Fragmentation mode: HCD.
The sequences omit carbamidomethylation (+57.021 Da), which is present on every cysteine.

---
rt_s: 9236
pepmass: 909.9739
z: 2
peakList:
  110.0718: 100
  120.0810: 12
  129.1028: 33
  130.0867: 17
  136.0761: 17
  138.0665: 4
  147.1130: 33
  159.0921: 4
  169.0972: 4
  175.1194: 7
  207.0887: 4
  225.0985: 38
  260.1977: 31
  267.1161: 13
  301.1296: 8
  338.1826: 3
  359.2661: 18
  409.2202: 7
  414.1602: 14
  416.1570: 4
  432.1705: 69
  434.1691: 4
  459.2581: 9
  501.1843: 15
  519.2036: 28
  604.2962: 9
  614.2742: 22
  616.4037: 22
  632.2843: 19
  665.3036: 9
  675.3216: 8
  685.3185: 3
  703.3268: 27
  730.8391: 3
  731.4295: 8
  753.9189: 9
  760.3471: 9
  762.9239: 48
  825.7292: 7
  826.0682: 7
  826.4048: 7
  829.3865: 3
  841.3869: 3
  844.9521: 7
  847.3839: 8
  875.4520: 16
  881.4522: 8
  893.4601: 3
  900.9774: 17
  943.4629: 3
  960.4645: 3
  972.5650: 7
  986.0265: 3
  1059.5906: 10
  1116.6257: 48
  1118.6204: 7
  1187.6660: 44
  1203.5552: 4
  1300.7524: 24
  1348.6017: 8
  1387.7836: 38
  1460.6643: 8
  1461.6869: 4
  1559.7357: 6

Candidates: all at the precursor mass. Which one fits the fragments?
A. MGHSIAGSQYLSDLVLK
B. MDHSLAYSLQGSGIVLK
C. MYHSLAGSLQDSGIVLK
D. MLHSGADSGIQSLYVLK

Selected: C, MYHSLAGSLQDSGIVLK. Totals of matched b and y ions: 6 for A, 8 for B, 21 for C and 6 for D.

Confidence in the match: 99%
Peak assignments:
- 110.0718: immonium H
- 432.1705: b3
- 762.9239: y15++
- 1116.6257: y11
- 1187.6660: y12
- 225.0985: internal HS
- 1387.7836: y14
- 147.1130: y1
- 129.1028: y1-H2O
- 260.1977: y2
- 519.2036: b4
- 703.3268: b6
- 1300.7524: y13
- 614.2742: b5-H2O
- 616.4037: y6
- 632.2843: b5
- 359.2661: y3
- 130.0867: y1-NH3
- 136.0761: immonium Y
- 900.9774: p-H2O++
- 414.1602: b3-H2O
- 267.1161: a2
- 753.9189: y15-H2O++
- 604.2962: a5
- 760.3471: b7
- 665.3036: b13-H2O++
- 847.3839: b8
- 731.4295: y7
- 301.1296: internal YH
- 972.5650: y9
- 409.2202: internal HSLA
- 1559.7357: b15
- 1203.5552: b11
- 207.0887: internal HS-H2O
- 730.8391: b14++
- 960.4645: b9
- 338.1826: internal HSL
- 685.3185: b6-H2O